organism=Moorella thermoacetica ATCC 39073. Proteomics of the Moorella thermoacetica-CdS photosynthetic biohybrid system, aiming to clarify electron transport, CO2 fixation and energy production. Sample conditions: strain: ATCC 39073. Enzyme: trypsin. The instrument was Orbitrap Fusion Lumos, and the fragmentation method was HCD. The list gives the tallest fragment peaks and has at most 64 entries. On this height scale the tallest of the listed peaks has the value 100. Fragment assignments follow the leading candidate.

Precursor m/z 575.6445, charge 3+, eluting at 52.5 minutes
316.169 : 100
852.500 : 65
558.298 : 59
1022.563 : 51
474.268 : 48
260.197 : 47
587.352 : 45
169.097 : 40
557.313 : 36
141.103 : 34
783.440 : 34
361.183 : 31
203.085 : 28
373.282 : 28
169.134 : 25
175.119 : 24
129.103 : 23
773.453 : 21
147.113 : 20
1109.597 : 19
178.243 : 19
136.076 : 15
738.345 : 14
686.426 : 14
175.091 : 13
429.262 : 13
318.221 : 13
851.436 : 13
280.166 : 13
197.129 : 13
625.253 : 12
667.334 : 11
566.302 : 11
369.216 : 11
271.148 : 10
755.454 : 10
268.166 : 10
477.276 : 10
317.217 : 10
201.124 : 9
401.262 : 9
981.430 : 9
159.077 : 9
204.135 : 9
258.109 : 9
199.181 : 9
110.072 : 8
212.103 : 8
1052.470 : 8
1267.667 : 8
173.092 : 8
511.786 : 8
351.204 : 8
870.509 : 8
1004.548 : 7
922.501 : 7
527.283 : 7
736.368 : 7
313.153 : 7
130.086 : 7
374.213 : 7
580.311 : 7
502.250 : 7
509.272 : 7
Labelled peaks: no assignments
Leading candidate: unidentified
Observed mass: 1723.912 Da